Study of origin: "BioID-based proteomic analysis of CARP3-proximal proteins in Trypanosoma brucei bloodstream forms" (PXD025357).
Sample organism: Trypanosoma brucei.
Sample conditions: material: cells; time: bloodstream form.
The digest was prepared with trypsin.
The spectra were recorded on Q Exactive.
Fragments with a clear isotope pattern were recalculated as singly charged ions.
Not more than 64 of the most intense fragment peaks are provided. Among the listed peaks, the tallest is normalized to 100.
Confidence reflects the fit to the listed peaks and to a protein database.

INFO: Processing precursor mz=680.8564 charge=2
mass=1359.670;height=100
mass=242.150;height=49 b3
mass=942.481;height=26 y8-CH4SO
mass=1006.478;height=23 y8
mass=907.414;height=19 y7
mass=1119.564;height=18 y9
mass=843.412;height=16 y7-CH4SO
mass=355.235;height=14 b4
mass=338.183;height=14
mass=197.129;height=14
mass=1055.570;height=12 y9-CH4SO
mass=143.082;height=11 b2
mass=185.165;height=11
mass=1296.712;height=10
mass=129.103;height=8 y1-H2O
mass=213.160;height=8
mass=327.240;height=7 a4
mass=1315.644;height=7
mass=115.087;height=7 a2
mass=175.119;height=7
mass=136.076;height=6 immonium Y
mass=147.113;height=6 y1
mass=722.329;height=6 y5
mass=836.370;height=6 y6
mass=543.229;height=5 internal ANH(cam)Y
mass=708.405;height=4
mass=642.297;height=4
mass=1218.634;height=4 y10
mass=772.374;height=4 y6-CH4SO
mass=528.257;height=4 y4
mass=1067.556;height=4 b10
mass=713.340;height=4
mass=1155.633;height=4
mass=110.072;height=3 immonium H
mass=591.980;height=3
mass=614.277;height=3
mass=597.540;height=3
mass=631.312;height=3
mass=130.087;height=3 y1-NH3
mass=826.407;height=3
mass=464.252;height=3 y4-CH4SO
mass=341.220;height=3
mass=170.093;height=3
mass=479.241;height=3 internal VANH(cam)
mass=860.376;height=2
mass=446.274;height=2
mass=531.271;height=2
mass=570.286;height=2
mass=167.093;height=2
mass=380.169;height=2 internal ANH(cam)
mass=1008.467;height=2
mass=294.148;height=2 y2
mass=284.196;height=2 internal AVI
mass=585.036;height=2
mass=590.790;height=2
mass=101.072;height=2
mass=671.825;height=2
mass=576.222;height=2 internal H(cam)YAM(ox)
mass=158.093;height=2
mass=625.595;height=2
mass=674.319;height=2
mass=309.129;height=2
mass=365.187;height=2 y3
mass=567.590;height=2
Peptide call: AAVIVANH(cam)YAM(ox)K
Confidence: 90%
Lower-ranked matches: none close
Modified residues: carbamidomethylation on H8 and oxidation on M11 | Formula: C60H97N17O17S | Intensity explained: 54% | Bonds covered: 10 of 11 | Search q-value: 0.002 | Taxon: Trypanosoma brucei